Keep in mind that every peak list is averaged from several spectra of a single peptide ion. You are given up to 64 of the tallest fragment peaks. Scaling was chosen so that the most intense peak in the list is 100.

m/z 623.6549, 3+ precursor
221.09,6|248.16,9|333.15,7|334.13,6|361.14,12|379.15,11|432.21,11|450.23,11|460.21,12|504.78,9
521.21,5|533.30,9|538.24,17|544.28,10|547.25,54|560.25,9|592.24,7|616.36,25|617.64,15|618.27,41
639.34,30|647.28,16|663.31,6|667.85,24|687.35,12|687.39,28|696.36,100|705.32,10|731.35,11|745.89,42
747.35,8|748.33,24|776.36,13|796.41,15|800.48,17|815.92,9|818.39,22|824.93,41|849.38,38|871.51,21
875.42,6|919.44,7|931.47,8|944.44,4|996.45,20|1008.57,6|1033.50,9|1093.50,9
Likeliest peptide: GYGTVGGPN[Deamidated]GHAIAPATVTK
How sure: very strong, 99%
Molecular formula: C82H129N23O27 | Share of listed intensity explained: 54%
Assigned peaks:
221.09	b(2)
248.16	y(2)
361.14	b(4)-H2O
379.15	b(4)
460.21	b(5)-H2O
504.78	y(10)^2
533.30	y(11)^2
616.36	y(6)
617.64	precursor-H2O^3
639.34	y(13)^2
667.85	y(14)^2
687.35	y(15)-H2O^2
687.39	y(7)
696.36	y(15)^2
745.89	y(16)^2
796.41	y(17)^2
800.48	y(8)
815.92	y(18)-H2O^2
824.93	y(18)^2
871.51	y(9)
1008.57	y(10)

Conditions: Sample organism: Zea mays. Fragmentation method: CID.